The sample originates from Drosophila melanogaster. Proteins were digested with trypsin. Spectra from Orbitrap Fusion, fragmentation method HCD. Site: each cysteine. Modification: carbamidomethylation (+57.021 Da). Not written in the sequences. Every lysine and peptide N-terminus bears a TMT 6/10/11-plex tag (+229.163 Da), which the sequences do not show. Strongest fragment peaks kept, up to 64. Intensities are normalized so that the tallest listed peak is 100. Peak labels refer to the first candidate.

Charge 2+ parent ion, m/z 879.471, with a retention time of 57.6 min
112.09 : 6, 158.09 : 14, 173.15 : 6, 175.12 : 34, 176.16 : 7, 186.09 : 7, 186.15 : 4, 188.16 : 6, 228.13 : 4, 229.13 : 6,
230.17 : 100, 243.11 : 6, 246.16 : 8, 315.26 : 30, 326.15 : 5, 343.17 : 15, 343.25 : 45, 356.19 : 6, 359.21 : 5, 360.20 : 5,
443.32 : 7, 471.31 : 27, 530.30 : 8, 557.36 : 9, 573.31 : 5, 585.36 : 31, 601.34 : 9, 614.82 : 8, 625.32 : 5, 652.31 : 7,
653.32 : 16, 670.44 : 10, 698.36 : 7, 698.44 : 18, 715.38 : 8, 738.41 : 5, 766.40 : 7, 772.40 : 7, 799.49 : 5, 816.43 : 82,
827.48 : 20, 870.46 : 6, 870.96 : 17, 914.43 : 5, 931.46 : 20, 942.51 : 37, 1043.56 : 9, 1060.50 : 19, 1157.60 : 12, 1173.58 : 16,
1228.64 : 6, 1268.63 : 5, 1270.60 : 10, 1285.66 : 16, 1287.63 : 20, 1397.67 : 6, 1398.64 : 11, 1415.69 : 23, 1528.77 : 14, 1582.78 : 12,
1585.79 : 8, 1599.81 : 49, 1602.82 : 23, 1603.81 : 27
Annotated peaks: 230.17 intact tag, 816.43 y8, 343.25 b1, 942.51 b6, 175.12 y1, 585.36 b3, 315.26 a1, 471.31 b2, 1415.69 y13, 1287.63 y12, 931.46 y9, 827.48 b5, 1060.50 y10, 698.44 b4, 870.96 precursor-NH3++, 1285.66 b10, 1173.58 y11, 343.17 y3-NH3, 158.09 y1-NH3, 1157.60 b8, 1270.60 y12-NH3, 670.44 a4, 557.36 a3, 1043.56 b7, 601.34 y6, 246.16 y2, 530.30 y5, 715.38 y7, 186.09 NA internal, 443.32 a2, 698.36 y7-NH3, 1397.67 y13-H2O, 229.13 y2-NH3, 1228.64 b9, 356.19 QNL internal, 870.46 precursor-H2O++, 243.11 QN internal, 112.09 imm(R-NH3), 360.20 y3, 914.43 y9-NH3, 799.49 a5, 1268.63 b10-NH3, 228.13 NL internal
Candidate: LQNLEDTNAGLNAR
Reliability: confident
PTMs: only the fixed ones; Molecular formula: C70[13C]4H125N22[15N]O26; Calculated mass: 1756.9271 Da; Explained intensity: 76%; Protein: Lamin-C (LamC, Q03427); Residues: 321-334; Protein's organism: Drosophila melanogaster; Observed mass: 1756.927 Da; Order taken from the database: none